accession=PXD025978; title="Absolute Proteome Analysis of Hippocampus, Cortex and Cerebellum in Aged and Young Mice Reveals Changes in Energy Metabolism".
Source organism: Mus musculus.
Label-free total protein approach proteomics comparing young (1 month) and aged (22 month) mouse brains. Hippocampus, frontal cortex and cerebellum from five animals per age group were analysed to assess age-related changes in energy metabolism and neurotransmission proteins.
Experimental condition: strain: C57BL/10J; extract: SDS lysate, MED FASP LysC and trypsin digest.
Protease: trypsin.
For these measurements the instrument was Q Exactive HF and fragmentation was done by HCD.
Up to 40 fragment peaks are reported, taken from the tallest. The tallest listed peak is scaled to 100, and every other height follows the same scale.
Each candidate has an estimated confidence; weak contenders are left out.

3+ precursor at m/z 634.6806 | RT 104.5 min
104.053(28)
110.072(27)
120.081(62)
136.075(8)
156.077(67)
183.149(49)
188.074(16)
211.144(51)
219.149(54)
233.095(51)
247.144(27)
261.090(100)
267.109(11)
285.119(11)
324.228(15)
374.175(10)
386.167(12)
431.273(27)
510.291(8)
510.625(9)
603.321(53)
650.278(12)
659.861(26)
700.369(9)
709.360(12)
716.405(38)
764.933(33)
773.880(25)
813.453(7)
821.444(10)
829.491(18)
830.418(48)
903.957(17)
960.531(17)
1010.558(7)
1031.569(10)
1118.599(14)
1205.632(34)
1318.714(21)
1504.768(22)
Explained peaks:
| m/z | ion |
|---|---|
| 431.273 | y(3)+ +QRK |
| 603.321 | y(5)+ +GD |
| 716.405 | y(6)+ +I |
| 829.491 | y(7)+ +L |
| 960.531 | y(8)+ +M |
| 1031.569 | y(9)+ +A |
| 1118.599 | y(10)+ +S |
| 1205.632 | y(11)+ +S |
| 1318.714 | y(12)+ +I |
| 659.861 | y(12)++ |
| 764.933 | y(14)++ +PI |
| 510.291 | y(14)+++ |
| 261.090 | b(2)+ +ME |
| 374.175 | b(3)+ +L |
| 233.095 | a(2)+ |
| 183.149 | internal-LP-CO |
| 211.144 | internal-LP |
| 324.228 | internal-LPI |
| 104.053 | immonium M |
| 510.625 | y(14)+++ isotope |
Top hit: MELPIISSAMLIGDQRK
Match probability: 99%
Calculated monoisotopic mass: 1901.0114 Da; Mass error: +4.5 ppm; Bond coverage: 11 of 16; Protein match: Long-chain-fatty-acid--CoA ligase ACSBG1 (Acsbg1, Q99PU5); Location: 586-602; Protein's organism: Mus musculus; Observed mass: 1901.020 Da